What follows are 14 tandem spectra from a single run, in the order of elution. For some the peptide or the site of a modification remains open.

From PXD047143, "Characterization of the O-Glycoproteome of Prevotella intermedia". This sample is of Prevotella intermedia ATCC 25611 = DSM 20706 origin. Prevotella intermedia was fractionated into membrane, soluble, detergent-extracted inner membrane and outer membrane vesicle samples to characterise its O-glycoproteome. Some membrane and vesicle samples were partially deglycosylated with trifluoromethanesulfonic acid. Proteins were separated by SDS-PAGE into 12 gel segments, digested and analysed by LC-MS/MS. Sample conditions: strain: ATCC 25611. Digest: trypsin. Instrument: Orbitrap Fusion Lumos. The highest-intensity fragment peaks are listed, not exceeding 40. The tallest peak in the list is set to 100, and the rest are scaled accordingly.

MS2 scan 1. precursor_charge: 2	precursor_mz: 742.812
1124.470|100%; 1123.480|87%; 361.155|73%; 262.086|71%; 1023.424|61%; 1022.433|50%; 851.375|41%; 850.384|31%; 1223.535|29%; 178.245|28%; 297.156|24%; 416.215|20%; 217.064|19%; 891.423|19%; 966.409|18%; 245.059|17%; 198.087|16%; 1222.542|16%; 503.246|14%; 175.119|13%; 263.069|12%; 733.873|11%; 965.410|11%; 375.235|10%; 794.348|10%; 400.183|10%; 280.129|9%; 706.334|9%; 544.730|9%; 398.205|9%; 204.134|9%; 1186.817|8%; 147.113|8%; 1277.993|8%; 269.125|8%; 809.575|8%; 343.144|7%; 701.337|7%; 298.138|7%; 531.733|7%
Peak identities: 175.12: y1; 375.24: y3; 794.35: y7; 851.38: y8; 966.41: y9; 1023.42: y10; 1124.47: y11; 1223.54: y12; 262.09: b2; 361.16: b3; 198.09: b2-CH4SO; 245.06: b2-NH3; 297.16: b3-CH4SO; 343.14: b3-H2O; 398.21: b4-CH4SO
Peptide: M(+15.99)NVTGDGSGC(+57.02)N(+0.98)TVR, moderate, 70%

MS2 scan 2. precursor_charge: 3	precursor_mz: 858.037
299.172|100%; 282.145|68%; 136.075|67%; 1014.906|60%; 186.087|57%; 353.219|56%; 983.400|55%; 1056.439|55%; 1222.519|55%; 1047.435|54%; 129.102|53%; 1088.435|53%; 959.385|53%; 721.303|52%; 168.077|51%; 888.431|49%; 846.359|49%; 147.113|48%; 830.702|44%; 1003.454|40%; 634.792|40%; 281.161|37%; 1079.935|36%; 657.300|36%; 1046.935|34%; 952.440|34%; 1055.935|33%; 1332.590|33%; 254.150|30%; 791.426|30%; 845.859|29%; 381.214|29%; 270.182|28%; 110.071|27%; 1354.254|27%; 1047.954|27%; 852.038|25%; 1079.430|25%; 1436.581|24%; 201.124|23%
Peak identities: 147.11: y1; 959.39: y14²⁺; 1222.52: y19²⁺; 186.09: b2; 299.17: b3; 129.10: y1-H2O; 721.30: y5-H2O; 1014.91: y15-NH3²⁺; 1079.43: y16-NH3²⁺; 168.08: b2-H2O; 281.16: b3-H2O; 282.15: b3-NH3; 381.21: b4-NH3; 852.04: prec-H2O³⁺; 270.18: internal-GLV; 110.07: immonium H; 136.08: immonium Y; 1079.94: y16-NH3²⁺ M+1
Peptide: QGLVEQYC(+57.02)FDHQDGRWEM(+31.99)NK, very weak, 25%; or QGLVEQYC(+57.02)FDHQDGRW(+31.99)EMNK, very weak, 15%

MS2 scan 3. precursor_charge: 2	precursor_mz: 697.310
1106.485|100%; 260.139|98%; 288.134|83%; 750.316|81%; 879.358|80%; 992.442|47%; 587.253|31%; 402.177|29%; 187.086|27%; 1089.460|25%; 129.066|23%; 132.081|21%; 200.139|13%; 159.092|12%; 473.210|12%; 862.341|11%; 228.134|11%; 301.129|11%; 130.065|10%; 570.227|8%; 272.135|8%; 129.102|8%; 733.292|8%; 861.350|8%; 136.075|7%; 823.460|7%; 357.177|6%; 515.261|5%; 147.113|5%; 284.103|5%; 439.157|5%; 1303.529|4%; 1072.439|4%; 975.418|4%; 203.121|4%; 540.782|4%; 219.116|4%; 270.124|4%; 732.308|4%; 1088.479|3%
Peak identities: 473.21: y4; 587.25: y5; 750.32: y6; 879.36: y7; 992.44: y8; 1106.49: y9; 288.13: b2; 402.18: b3; 515.26: b4; 272.14: y2-NH3; 570.23: y5-NH3; 732.31: y6-H2O; 733.29: y6-NH3; 861.35: y7-H2O; 975.42: y8-NH3; 1088.48: y9-H2O; 1089.46: y9-NH3; 270.12: b2-H2O; 260.14: a2; 200.14: internal-NL-CO; 228.13: internal-NL; 301.13: internal-WN; 357.18: internal-NLE; 136.08: immonium Y; 159.09: immonium W
Peptide: TWNLEYNSD(-18.01)NR, moderate, 65%; or TWNLEYNS(-18.01)DNR, very weak, 20%

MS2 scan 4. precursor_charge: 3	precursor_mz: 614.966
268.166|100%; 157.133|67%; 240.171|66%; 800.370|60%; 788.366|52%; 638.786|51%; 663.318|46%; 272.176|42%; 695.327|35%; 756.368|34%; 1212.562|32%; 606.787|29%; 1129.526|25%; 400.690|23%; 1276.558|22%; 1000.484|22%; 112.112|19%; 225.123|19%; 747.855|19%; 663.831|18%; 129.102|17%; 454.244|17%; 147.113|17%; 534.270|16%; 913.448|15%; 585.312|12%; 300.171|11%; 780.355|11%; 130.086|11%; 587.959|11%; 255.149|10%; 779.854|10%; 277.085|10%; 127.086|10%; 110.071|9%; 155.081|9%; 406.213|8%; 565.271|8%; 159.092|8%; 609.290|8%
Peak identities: 147.11: y1; 406.21: y3; 534.27: y4; 663.32: y5; 800.37: y6; 400.69: y6²⁺; 913.45: y7; 1000.48: y8; 1129.53: y9; 565.27: y9²⁺; 1276.56: y10; 638.79: y10²⁺; 695.33: y11²⁺; 788.37: y12²⁺; 268.17: b2; 454.24: b3; 129.10: y1-H2O; 130.09: y1-NH3; 1212.56: y10-CH4SO; 606.79: y10-CH4SO²⁺; 756.37: y12-CH4SO²⁺; 779.85: y12-NH3²⁺; 112.11: a1; 240.17: a2; 609.29: prec-NH3³⁺; 272.18: internal-WI-CO; 277.09: internal-M(+15.99)E; 300.17: internal-WI; 110.07: immonium H; 159.09: immonium W; 780.36: y12-NH3²⁺ M+1
Peptide: (+26.02)-LQWIM(+15.99)ESIHEQC(+57.02)VK, moderate, 80%

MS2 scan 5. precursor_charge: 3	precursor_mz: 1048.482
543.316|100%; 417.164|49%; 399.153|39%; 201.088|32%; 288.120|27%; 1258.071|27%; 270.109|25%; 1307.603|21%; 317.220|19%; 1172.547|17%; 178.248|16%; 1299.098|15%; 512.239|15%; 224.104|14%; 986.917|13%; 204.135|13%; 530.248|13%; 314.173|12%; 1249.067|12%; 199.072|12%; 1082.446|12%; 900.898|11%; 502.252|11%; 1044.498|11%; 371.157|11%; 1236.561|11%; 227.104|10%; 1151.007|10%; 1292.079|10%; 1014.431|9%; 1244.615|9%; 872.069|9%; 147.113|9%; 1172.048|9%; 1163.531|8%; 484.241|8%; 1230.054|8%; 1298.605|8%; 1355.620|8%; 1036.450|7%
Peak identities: 147.11: y1; 204.14: y2; 317.22: y3; 543.32: y5; 1044.50: y10; 1244.62: y12; 1172.05: y21²⁺; 1258.07: y23²⁺; 1307.60: y24²⁺; 288.12: b3; 417.16: b4; 530.25: b5; 1163.53: y21-NH3²⁺; 1249.07: y23-H2O²⁺; 1299.10: y24-NH3²⁺; 199.07: b2-H2O; 270.11: b3-H2O; 399.15: b4-H2O; 512.24: b5-H2O; 502.25: a5; 201.09: internal-AE; 227.10: internal-PE; 314.17: internal-AEI; 1172.55: y21²⁺ M+1
Peptide: ESAEIVGDNYDKIEQVATVSANNDPEIGK, carrying a calcium ion in place of two protons (+37.947 Da) at an undetermined site, weak, 40%

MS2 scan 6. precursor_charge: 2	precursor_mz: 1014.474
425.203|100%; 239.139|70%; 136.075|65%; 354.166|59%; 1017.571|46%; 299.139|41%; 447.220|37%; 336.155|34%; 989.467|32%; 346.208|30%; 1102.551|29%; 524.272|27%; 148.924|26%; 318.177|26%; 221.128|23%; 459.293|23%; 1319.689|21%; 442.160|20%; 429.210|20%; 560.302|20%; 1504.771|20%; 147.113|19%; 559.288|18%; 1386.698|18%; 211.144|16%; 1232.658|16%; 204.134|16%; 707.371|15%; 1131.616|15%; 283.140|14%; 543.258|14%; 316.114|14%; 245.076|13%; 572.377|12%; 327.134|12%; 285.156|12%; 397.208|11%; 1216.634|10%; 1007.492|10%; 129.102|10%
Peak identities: 147.11: y1; 204.13: y2; 318.18: y3; 447.22: y4; 560.30: y5; 707.37: y6; 989.47: y9; 1102.55: y10; 1386.70: y13; 327.13: b2; 442.16: b3; 129.10: y1-H2O; 429.21: y4-H2O; 299.14: a2; 285.16: internal-GNL; 316.11: internal-DEA; 136.08: immonium Y
Peptide: YYDEAGNLIN(-17.03)GQFIENGK, weak, 55%; or YYDEAGNLINGQ(-17.03)FIENGK, very weak, 15%; or YYDEAGN(-17.03)LINGQFIENGK, very weak, 5%

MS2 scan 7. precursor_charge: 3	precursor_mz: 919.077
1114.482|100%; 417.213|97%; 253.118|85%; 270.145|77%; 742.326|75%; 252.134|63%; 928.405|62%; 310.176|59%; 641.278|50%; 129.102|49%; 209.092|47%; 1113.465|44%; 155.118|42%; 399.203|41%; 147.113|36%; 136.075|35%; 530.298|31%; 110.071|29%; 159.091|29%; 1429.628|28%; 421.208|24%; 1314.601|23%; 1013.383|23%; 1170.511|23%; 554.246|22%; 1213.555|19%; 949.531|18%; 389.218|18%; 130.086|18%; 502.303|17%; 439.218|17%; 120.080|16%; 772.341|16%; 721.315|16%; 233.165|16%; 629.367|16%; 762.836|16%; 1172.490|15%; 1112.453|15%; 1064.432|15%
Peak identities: 147.11: y1; 310.18: y2; 439.22: y3; 554.25: y4; 641.28: y5; 742.33: y6; 928.41: y7; 1114.48: y8; 1213.56: y9; 1314.60: y10; 1429.63: y11; 1113.47: y18²⁺; 270.15: b2; 417.21: b3; 530.30: b4; 629.37: b5; 721.32: b12²⁺; 129.10: y1-H2O; 130.09: y1-NH3; 421.21: y3-H2O; 252.13: b2-H2O; 253.12: b2-NH3; 399.20: b3-H2O; 762.84: b13-H2O²⁺; 389.22: a3; 502.30: a4; 110.07: immonium H; 120.08: immonium F; 136.08: immonium Y; 159.09: immonium W
Peptide: (+26.02)-DKFIVDDENSHDTVWWTSDEYK, strong, 90%
Mods: an acetaldehyde adduct on the N-terminus
Calculated mass: 2754.2086 Da

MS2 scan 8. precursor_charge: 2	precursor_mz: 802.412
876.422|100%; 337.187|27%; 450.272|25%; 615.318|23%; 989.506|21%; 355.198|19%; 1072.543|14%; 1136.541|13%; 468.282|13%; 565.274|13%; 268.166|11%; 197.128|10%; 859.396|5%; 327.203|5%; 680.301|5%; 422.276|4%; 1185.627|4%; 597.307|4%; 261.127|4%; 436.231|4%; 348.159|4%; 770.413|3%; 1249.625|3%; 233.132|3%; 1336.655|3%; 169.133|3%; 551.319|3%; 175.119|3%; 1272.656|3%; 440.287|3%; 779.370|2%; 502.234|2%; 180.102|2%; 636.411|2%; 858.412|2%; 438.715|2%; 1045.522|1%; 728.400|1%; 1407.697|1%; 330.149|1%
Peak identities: 175.12: y1; 436.23: y3; 565.27: y4; 680.30: y5; 779.37: y6; 876.42: y7; 438.72: y7²⁺; 989.51: y8; 1136.54: y9; 1249.63: y10; 1336.66: y11; 1407.70: y12; 197.13: b2; 268.17: b3; 355.20: b4; 468.28: b5; 615.32: b6; 728.40: b7; 858.41: y7-H2O; 859.40: y7-NH3; 1072.54: y9-CH4SO; 1185.63: y10-CH4SO; 1272.66: y11-CH4SO; 337.19: b4-H2O; 450.27: b5-H2O; 551.32: b6-CH4SO; 597.31: b6-H2O; 169.13: a2; 327.20: a4; 440.29: a5; 770.41: prec-CH4SO²⁺; 233.13: internal-LM(+15.99)-CO; 261.13: internal-LM(+15.99); 330.15: internal-SLM(+15.99)-H2O; 348.16: internal-SLM(+15.99)
Peptide: (+26.02)-LGASLM(+15.99)IPVDEFNR, strong, 85%
Mods: an acetaldehyde adduct on the N-terminus and oxidation on M6
Calculated mass: 1602.8076 Da

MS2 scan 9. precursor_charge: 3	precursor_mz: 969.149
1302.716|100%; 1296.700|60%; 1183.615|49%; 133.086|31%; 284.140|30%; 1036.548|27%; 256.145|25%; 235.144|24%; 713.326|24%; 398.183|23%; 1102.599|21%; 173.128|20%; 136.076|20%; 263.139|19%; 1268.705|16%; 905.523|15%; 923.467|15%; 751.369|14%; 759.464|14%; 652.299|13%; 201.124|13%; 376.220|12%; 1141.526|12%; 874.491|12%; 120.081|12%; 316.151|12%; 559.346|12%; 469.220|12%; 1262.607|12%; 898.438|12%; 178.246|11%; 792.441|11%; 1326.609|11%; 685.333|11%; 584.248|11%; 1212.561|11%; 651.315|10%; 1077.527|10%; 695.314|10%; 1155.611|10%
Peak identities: 376.22: y3; 652.30: y5; 751.37: y6; 898.44: y7; 1141.53: y9; 1212.56: y10; 1326.61: y11; 263.14: b2; 713.33: b6; 923.47: b8; 1036.55: b9; 1183.62: b10; 1296.70: b11; 1077.53: y9-CH4SO; 1262.61: y11-CH4SO; 695.31: b6-H2O; 235.14: a2; 685.33: a6; 1268.71: a11; 256.15: internal-PW-CO; 284.14: internal-PW; 398.18: internal-PWN; 469.22: internal-PWNA; 584.25: internal-PWNAD; 120.08: immonium F; 136.08: immonium Y
Peptide: YVEPSHPILFLPWNADQFVM(+15.99)Q(+0.98)TQK, strong, 90%; or YVEPSHPILFLPWNADQFVM(+15.99)QTQ(+0.98)K, very weak, 5%
Mods: oxidation on M20 and deamidation on Q21
Calculated mass: 2904.4157 Da

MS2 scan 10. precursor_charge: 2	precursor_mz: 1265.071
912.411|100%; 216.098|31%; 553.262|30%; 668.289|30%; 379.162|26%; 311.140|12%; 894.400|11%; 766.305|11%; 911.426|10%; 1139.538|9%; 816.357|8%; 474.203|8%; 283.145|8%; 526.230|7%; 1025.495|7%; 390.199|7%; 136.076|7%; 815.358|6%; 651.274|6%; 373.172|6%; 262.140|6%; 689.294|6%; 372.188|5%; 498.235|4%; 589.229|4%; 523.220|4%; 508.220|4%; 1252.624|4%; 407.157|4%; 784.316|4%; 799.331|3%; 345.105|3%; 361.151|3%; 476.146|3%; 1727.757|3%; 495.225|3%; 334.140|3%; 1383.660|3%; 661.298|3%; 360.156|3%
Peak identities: 262.14: y2; 390.20: y3; 553.26: y4; 668.29: y5; 815.36: y6; 912.41: y7; 1025.50: y8; 1139.54: y9; 1252.62: y10; 1383.66: y11; 1727.76: y14; 216.10: b2; 379.16: b3; 526.23: b4; 689.29: b5; 372.19: y3-H2O; 373.17: y3-NH3; 894.40: y7-H2O; 361.15: b3-H2O; 508.22: b4-H2O; 498.24: a4; 661.30: a5; 283.15: internal-YF-CO; 311.14: internal-YF; 345.11: internal-DND; 360.16: internal-DMI; 407.16: internal-N(+0.98)YQ; 474.20: internal-YFY; 476.15: internal-DNDM; 523.22: internal-PFN(+0.98)Y; 651.27: internal-PFN(+0.98)YQ; 766.31: internal-PFN(+0.98)YQD; 136.08: immonium Y
Peptide: SQYFYIDNDMINIPFN(+0.98)YQDK, very strong, 99%
Mods: deamidation on N16
Calculated mass: 2528.1206 Da

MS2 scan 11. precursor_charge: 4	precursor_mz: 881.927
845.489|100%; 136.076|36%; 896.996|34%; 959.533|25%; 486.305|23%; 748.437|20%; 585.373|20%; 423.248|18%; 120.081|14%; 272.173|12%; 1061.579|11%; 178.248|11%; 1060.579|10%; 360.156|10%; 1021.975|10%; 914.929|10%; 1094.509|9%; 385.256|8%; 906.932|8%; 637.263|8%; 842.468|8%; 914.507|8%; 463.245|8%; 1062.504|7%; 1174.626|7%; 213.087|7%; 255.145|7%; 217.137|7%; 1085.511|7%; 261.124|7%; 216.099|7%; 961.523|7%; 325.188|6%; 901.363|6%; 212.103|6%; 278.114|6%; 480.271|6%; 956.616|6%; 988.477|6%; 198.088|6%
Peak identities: 272.17: y2; 385.26: y3; 486.31: y4; 585.37: y5; 748.44: y6; 845.49: y7; 423.25: y7²⁺; 959.53: y8; 480.27: y8²⁺; 1060.58: y9; 1174.63: y10; 901.36: b8; 914.93: b17²⁺; 1094.51: b20²⁺; 255.15: y2-NH3; 1085.51: b20-H2O²⁺; 217.14: a2; 198.09: internal-NT-H2O; 212.10: internal-NP; 213.09: internal-PD; 216.10: internal-NT; 261.12: internal-PY; 278.11: internal-YN; 360.16: internal-PDF; 637.26: internal-PDFYN; 120.08: immonium F; 136.08: immonium Y; 1061.58: y9 M+1
Peptide: LMGMGIFC(+47.98)HELGHALGLPDFYNTNPYVTLPR, very weak, 30%

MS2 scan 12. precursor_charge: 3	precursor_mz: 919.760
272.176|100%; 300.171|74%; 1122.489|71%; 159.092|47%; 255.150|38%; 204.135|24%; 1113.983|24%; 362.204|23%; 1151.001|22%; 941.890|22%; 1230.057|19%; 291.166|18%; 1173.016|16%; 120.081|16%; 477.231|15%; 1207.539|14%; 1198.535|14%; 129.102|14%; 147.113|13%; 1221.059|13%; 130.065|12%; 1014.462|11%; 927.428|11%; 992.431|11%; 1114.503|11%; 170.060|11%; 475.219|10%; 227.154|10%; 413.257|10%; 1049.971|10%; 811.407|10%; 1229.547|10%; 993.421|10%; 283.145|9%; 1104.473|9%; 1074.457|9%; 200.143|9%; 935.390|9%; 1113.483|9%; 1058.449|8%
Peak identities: 147.11: y1; 204.14: y2; 291.17: y3; 362.20: y4; 477.23: y5; 992.43: y19²⁺; 1122.49: y21²⁺; 1173.02: y22²⁺; 1229.55: y23²⁺; 300.17: b2; 413.26: b3; 129.10: y1-H2O; 1113.48: y21-H2O²⁺; 1113.98: y21-NH3²⁺; 272.18: a2; 159.09: immonium W; 1230.06: y23²⁺ M+1
Peptide: WLLTPYMGNAGWNNPDISLVDASGK plus a calcium ion in place of two protons (+37.947 Da), site not determined, weak, 40%

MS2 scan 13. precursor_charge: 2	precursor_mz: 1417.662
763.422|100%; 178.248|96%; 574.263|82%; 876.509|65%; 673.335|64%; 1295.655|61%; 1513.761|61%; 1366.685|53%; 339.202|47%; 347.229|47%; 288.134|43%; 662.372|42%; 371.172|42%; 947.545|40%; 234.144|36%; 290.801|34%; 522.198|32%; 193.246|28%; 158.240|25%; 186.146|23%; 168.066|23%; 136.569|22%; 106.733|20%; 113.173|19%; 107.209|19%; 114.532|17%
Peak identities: 234.14: y2; 347.23: y3; 662.37: y6; 763.42: y7; 876.51: y8; 947.55: y9; 1295.66: y12; 1366.69: y13; 1513.76: y14; 288.13: b2; 574.26: b5; 673.34: b6; 371.17: b3-H2O
Peptide: (+26.02)-FNTANVTNMNGMFASC(+57.02)TALTSLDLSK, weak, 40%

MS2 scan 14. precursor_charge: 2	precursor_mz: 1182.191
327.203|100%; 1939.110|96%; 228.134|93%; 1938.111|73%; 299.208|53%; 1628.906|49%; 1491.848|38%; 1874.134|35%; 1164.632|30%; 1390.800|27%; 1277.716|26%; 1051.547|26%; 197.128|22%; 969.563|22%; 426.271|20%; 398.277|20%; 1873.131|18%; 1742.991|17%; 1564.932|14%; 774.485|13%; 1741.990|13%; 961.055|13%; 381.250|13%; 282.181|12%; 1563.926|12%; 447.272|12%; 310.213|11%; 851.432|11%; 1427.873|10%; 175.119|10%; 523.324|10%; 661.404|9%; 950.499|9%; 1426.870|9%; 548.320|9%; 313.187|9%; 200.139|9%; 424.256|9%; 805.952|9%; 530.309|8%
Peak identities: 175.12: y1; 851.43: y7; 950.50: y8; 1051.55: y9; 1164.63: y10; 1277.72: y11; 1390.80: y12; 1491.85: y13; 1628.91: y14; 1741.99: y15; 1938.11: y17; 969.56: y17²⁺; 228.13: b3; 327.20: b4; 426.27: b5; 523.32: b6; 805.95: y14-H2O²⁺; 961.06: y17-NH3²⁺; 200.14: a3; 299.21: a4; 398.28: a5; 197.13: internal-VP; 310.21: internal-PVI; 447.27: internal-PVIH; 548.32: internal-PVIHT; 661.40: internal-PVIHTL; 1742.99: y15 M+1; 1939.11: y17 M+1
Peptide: GGIVVPVIHTLLLTVLAM(+31.99)SIER, strong, 85%
Mods: dioxidation on M18
Calculated mass: 2362.3658 Da